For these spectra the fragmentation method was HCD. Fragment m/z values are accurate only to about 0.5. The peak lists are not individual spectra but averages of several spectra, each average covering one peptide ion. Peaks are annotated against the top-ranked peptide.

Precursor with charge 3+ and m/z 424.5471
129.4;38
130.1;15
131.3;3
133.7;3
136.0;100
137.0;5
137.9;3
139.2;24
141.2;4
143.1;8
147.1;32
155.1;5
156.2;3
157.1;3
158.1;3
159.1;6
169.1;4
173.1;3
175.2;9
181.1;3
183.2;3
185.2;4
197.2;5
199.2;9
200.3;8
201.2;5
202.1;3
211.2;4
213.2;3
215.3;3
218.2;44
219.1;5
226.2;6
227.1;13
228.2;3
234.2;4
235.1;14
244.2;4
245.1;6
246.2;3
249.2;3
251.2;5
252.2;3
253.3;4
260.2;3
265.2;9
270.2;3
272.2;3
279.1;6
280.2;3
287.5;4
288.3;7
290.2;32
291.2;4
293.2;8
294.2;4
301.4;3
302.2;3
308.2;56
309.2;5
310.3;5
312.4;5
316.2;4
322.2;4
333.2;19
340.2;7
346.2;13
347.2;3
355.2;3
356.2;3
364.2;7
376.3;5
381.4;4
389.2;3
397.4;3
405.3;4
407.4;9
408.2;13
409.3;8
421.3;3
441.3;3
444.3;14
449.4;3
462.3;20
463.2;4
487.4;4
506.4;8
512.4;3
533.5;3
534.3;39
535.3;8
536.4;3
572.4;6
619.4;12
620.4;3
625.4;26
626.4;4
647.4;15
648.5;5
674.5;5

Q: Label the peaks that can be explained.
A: 147.1 (y1), 218.2 (y2), 333.2 (y3), 462.3 (y4), 625.4 (y5), 308.2 (b3), 405.3 (b4), 534.3 (b5), 647.4 (b6), 444.3 (y4-H2O), 290.2 (b3-H2O), 143.1 (a2), 136.0 (imm(Y)), 463.2 (y4 isotope), 535.3 (b5 isotope), 626.4 (y5 isotope), 648.5 (b6 isotope)

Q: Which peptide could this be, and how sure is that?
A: GLHPEIYEDAK, probability 99%

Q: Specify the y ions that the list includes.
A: y1, y2, y3, y4 and y5.